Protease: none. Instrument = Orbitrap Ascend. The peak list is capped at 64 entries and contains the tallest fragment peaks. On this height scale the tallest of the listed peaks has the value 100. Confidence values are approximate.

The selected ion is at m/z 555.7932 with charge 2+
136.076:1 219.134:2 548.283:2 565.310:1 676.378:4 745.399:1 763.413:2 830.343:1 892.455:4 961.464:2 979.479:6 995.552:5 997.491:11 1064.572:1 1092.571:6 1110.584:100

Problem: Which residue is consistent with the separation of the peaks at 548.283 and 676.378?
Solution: Observed difference: 128.095. Matching residue: lysine (K). Residue mass: 128.095.

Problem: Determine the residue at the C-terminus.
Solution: Leucine or isoleucine (L/I)

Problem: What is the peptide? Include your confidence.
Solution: DRYLKSESL
How sure: secure, 99%

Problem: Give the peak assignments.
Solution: 219.134 y2 +SL, 995.552 y8, 548.283 b4, 676.378 b5 +K, 763.413 b6 +S, 892.455 b7 +E, 979.479 b8 +S, 745.399 b6-H2O, 1110.584 precursor, 136.076 imm. Y

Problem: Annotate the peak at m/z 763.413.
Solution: The peak at m/z 763.413 is the ion b6, which here means the first 6 residues (DRYLKS), charge 1+.

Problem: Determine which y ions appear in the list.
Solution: y2 and y8.

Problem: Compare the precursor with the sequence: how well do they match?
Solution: The calculated m/z equals 555.7931; accordingly, the error equals +0.1 ppm.